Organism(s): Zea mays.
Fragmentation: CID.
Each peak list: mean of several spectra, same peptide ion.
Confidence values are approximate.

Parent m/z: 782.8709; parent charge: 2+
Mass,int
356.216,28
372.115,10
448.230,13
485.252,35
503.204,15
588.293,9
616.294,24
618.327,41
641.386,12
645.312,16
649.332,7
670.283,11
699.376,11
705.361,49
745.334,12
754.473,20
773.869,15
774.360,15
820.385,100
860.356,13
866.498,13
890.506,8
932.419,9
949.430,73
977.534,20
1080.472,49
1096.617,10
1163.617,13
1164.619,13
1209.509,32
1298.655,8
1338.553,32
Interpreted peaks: {"820.39": "y7", "949.43": "y8", "705.36": "y6", "1080.47": "y9", "618.33": "y5", "485.25": "b4", "1338.55": "y11", "1209.51": "y10", "356.22": "b3", "616.29": "b5", "503.20": "internal LEEM", "774.36": "p-NH3²⁺", "773.87": "p-H2O²⁺", "860.36": "b7", "448.23": "y3", "745.33": "b6", "588.29": "a5", "932.42": "y8-NH3"}
Ranked matches:
* LLEEMEDSGLC(+57.02)LR: 0.99
PTMs: carbamidomethylation on C11
Explained intensity: 77%
Residues whose order the peaks leave open: G9-L10, C11-R13